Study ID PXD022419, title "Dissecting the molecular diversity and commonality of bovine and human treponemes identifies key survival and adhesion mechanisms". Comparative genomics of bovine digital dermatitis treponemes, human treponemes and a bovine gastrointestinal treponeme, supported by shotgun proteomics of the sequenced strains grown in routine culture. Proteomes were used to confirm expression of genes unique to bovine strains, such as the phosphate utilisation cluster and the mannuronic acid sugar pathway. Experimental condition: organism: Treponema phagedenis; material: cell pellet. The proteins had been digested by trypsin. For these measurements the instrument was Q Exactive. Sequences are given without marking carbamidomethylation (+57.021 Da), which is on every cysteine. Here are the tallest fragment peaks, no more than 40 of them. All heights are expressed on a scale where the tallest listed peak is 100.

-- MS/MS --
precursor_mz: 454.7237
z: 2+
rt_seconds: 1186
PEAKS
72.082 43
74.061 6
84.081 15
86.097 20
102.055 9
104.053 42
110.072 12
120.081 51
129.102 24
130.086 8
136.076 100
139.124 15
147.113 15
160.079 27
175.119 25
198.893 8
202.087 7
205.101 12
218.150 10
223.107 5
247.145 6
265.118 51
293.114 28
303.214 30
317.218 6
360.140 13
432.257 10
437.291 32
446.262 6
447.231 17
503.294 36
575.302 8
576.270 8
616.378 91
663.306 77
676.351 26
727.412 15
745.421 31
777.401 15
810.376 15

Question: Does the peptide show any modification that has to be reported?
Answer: No, none to report.

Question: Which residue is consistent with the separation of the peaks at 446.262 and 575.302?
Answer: A residue mass of 129.043, that of glutamate (E), matches the observed gap of 129.040.

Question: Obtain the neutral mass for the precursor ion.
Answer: 907.433 Da, the result of (m/z minus 1.00728) times 2.

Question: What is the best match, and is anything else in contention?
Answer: MTTEEVAK
Estimated confidence: confident

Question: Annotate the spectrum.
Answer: 72.082 = immonium V, 74.061 = immonium T, 84.081 = immonium K-NH3, 102.055 = immonium E, 104.053 = immonium M, 129.102 = y1-H2O, 130.086 = y1-NH3, 147.113 = y1, 205.101 = a2, 218.150 = y2, 317.218 = y3, 446.262 = y4, 575.302 = y5, 676.351 = y6, 777.401 = y7

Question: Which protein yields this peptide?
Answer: DNA-binding protein (FUT82_12330, A0A0B7GR09, Treponema phagedenis), residues 1 to 8.

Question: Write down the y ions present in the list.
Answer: y1, y2, y3, y4, y5, y6 and y7.